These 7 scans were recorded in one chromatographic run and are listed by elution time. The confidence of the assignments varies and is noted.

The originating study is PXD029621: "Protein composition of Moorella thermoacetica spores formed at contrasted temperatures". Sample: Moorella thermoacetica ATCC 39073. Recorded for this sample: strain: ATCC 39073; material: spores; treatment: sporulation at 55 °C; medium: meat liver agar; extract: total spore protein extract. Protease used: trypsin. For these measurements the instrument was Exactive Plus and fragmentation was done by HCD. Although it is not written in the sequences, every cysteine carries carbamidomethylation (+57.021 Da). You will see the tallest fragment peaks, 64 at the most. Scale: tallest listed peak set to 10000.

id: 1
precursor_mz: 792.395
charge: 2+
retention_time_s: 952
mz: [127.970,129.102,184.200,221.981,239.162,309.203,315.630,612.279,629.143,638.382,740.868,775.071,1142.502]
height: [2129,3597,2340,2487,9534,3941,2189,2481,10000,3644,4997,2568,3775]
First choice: KEALNESTVGEGGHR
Confidence: weak
Matched peaks: 612.279: y6, 1142.502: y11

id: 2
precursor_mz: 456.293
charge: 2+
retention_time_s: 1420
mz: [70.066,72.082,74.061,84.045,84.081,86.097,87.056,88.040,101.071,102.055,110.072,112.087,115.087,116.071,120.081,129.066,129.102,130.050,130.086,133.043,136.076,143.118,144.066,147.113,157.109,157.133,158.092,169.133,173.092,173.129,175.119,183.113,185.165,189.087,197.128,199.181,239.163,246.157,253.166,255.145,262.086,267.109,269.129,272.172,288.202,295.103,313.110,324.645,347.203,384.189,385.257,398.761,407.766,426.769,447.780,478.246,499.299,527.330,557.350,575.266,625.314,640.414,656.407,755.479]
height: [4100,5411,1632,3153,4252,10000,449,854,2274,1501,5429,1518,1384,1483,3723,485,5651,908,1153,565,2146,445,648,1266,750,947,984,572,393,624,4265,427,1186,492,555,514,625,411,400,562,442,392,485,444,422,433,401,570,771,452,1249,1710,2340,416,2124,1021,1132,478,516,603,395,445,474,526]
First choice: RVVATLRP
Confidence: very strong
Matched intensity: 35%
Residues whose order the peaks leave open: V3-T5
Matched peaks: 116.071: y1, 272.172: y2, 385.257: y3, 656.407: y6, 755.479: y7, 527.330: b5, 640.414: b6, 398.761: b7++, 255.145: y2-NH3, 447.780: parent-NH3++, 70.066: immonium P, 72.082: immonium V, 74.061: immonium T, 86.097: immonium L/I, 112.087: immonium R-NH3

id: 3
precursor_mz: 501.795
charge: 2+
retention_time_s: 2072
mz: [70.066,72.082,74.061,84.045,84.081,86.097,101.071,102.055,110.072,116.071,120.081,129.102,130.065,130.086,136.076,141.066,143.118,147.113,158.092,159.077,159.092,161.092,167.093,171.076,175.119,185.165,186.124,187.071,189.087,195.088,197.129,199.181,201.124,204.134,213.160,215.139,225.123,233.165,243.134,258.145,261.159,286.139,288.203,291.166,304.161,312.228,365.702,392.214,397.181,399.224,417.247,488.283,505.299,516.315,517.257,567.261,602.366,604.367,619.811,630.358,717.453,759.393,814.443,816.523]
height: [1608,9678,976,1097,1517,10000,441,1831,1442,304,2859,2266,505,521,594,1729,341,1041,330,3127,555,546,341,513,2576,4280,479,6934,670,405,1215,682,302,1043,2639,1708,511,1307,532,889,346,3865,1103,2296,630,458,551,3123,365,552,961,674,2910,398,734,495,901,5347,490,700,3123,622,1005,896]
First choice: GEVIVITSGK
Confidence: very strong
Matched intensity: 73%
Residues whose order the peaks leave open: G1-E2
Matched peaks: 147.113: y1, 204.134: y2, 291.166: y3, 392.214: y4, 505.299: y5, 604.367: y6, 717.453: y7, 816.523: y8, 187.071: b2, 286.139: b3, 399.224: b4, 129.102: y1-H2O, 130.086: y1-NH3, 186.124: y2-H2O, 159.077: a2, 258.145: a3, 161.092: internal TS-CO, 171.076: internal TS-H2O, 185.165: internal VI-CO, 189.087: internal TS, 197.129: internal IT-H2O, 213.160: internal VI, 215.139: internal IT, 312.228: internal VIV, 72.082: immonium V, 74.061: immonium T, 84.045: immonium E-H2O, 84.081: immonium K-NH3, 86.097: immonium L/I, 102.055: immonium E

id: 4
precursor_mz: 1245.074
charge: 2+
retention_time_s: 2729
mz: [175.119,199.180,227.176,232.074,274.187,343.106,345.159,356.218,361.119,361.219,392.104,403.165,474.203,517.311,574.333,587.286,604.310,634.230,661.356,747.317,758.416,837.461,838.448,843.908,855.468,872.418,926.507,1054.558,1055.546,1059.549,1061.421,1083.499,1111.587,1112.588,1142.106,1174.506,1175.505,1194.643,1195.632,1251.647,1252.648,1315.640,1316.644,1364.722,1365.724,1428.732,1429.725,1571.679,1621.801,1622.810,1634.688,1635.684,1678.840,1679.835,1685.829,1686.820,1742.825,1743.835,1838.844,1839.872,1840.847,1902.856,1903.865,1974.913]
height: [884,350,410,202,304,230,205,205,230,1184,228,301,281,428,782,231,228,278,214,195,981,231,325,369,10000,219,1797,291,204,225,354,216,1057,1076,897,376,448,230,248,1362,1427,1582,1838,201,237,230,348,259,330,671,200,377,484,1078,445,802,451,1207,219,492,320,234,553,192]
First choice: ILECACGPCIGM[+15.9949]GQAPPSGGVSVR
Confidence: very strong
Matched intensity: 80%
Residues whose order the peaks leave open: C4-A5, P8-C9, G11-M12, G20-V21
Matched peaks: 175.119: y1, 274.187: y2, 361.219: y3, 517.311: y5, 574.333: y6, 661.356: y7, 758.416: y8, 855.468: y9, 926.507: y10, 1054.558: y11, 1111.587: y12, 1315.640: y14, 1428.732: y15, 1685.829: y17, 1742.825: y18, 1902.856: y19, 227.176: b2, 356.218: b3, 587.286: b5, 747.317: b6, 1061.421: b9, 1174.506: b10, 1634.688: b15, 837.461: y9-H2O, 838.448: y9-NH3, 1251.647: y14-CH4SO, 1364.722: y15-CH4SO, 1678.840: y18-CH4SO, 199.180: a2, 232.074: internal CA, 343.106: internal ECA-H2O, 361.119: internal ECA, 392.104: internal CAC, 403.165: internal LEC, 474.203: internal LECA, 1112.588: y12 isotope, 1175.505: b10 isotope, 1252.648: y14-CH4SO isotope, 1316.644: y14 isotope, 1365.724: y15-CH4SO isotope, 1429.725: y15 isotope, 1635.684: b15 isotope, 1686.820: y17 isotope

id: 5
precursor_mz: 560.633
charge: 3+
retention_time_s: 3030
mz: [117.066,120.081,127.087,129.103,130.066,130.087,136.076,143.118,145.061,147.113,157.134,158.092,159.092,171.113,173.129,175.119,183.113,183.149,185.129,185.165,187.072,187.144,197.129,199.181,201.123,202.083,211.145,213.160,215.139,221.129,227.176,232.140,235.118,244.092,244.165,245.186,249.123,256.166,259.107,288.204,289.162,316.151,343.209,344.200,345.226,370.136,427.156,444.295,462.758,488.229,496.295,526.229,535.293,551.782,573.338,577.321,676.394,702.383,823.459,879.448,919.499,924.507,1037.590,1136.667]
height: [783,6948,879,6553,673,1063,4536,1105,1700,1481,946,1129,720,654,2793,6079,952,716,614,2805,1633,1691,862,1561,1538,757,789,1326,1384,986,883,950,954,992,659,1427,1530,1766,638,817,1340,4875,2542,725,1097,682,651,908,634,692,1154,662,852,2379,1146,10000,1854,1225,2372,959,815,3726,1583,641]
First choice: SGGGEGVVITFVPHPAR
Confidence: very strong
Matched intensity: 56%
Residues whose order the peaks leave open: S1-G2, E5-V7, P13-H14, P15-A16
Matched peaks: 175.119: y1, 343.209: y3, 577.321: y5, 289.162: y5++, 676.394: y6, 823.459: y7, 924.507: y8, 462.758: y8++, 1037.590: y9, 1136.667: y10, 145.061: b2, 202.083: b3, 259.107: b4, 158.092: y1-NH3, 370.136: b5-H2O, 427.156: b6-H2O, 526.229: b7-H2O, 117.066: a2, 185.165: internal VI-CO, 187.072: internal GE, 187.144: internal IT-CO, 197.129: internal VP, 213.160: internal VI, 215.139: internal IT, 221.129: internal TF-CO, 235.118: internal PH, 244.092: internal GGE, 249.123: internal TF, 256.166: internal GVV, 344.200: internal FVP, 120.081: immonium F

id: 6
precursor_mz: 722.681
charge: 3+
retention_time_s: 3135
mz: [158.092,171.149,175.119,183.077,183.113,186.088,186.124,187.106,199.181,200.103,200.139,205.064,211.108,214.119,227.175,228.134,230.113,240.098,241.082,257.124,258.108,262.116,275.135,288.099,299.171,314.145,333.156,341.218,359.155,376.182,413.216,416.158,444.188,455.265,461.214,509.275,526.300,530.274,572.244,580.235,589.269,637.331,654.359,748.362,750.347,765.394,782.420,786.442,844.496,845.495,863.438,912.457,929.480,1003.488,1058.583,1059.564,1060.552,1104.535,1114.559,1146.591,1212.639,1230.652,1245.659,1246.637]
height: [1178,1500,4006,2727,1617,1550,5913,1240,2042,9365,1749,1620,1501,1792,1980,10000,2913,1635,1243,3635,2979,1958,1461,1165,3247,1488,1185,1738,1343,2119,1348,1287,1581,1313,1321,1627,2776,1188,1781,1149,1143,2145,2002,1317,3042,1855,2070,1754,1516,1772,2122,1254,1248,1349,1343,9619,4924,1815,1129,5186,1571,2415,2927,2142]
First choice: LNLNAQQFNAQSSGLGM[+15.9949]TQQ
Confidence: very strong
Matched intensity: 35%
Residues whose order the peaks leave open: L1-N2, N9-A10, Q11-S13, G14-L15, G16-M17
Matched peaks: 275.135: y2, 376.182: y3, 580.235: y5, 750.347: y7, 228.134: b2, 341.218: b3, 455.265: b4, 526.300: b5, 654.359: b6, 782.420: b7, 929.480: b8, 1114.559: b10, 257.124: y2-H2O, 258.108: y2-NH3, 359.155: y3-NH3, 211.108: b2-NH3, 509.275: b5-NH3, 637.331: b6-NH3, 765.394: b7-NH3, 912.457: b8-NH3, 200.139: a2, 314.145: internal NAQ, 333.156: internal FNA, 413.216: internal NLNA, 461.214: internal QFNA
Likely also present: AQVSPVLNFENAR (2+, m/z 722.88): 175.119: y1, 200.103: b2, 299.171: b3, 863.438: y7, 1059.564: y9, 1146.591: y10, 1245.659: y11

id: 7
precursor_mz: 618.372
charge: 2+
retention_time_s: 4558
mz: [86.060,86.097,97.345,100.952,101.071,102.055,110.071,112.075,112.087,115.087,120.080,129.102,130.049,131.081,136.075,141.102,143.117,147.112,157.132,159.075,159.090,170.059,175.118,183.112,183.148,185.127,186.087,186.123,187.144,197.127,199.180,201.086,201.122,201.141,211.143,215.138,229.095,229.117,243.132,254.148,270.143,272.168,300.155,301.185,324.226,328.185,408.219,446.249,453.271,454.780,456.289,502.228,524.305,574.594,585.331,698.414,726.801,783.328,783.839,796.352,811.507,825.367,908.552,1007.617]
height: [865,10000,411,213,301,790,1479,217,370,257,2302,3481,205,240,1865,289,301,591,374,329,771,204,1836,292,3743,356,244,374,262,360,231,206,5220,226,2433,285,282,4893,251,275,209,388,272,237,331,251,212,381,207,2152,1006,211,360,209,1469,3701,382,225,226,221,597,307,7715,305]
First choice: DIVPILEALPR
Confidence: very strong
Matched intensity: 71%
Residues whose order the peaks leave open: D1-I2, P4-I5, A8-L9
Matched peaks: 175.118: y1, 272.168: y2, 456.289: y4, 585.331: y5, 698.414: y6, 908.552: y8, 454.780: y8++, 1007.617: y9, 229.117: b2, 328.185: b3, 201.122: a2, 157.132: internal AL-CO, 183.148: internal PI-CO, 185.127: internal AL, 197.127: internal VP, 201.086: internal EA, 211.143: internal PI, 215.138: internal LE-CO, 243.132: internal LE, 324.226: internal PIL, 453.271: internal PILE, 524.305: internal PILEA, 86.097: immonium L/I, 102.055: immonium E, 112.087: immonium R-NH3